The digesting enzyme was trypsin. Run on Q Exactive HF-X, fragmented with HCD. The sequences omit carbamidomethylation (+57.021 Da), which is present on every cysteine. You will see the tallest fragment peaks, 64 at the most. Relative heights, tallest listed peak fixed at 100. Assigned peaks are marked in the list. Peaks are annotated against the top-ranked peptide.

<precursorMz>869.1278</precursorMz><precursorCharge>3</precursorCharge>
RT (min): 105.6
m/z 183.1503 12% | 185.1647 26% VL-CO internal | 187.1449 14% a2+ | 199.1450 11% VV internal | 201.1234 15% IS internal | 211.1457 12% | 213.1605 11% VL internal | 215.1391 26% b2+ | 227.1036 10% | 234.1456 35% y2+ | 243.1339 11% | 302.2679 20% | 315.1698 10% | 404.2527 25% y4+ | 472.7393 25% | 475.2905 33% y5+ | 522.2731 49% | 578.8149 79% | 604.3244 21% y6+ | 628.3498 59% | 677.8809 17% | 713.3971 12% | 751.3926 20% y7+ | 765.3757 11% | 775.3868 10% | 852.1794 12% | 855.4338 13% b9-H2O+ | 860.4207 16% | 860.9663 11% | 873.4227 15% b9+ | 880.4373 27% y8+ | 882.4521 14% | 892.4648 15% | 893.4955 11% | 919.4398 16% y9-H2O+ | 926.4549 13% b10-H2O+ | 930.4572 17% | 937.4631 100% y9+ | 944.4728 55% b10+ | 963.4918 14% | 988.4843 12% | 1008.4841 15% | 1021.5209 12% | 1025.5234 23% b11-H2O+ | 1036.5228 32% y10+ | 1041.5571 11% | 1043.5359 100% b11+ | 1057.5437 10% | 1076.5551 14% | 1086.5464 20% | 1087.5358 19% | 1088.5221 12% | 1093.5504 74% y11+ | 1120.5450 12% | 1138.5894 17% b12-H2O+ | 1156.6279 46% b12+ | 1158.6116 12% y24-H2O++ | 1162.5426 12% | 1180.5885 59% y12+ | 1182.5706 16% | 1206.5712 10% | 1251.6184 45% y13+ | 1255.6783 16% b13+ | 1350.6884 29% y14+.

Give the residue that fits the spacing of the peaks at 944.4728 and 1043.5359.
gap=99.0631; residue=valine (V); residue mass=99.0684

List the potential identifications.
* ITGTSQADVAVLVVASGVGEFEAGISK 0.99

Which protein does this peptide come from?
Elongation factor 1-alpha (EEF1A2, D7FZS6), residues 103 to 129.

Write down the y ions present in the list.
y2, y4, y5, y6, y7, y8, y9, y10, y11, y12, y13 and y14.

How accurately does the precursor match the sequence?
Calculated m/z: 869.1288; error: -1.2 ppm.

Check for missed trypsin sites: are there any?
No.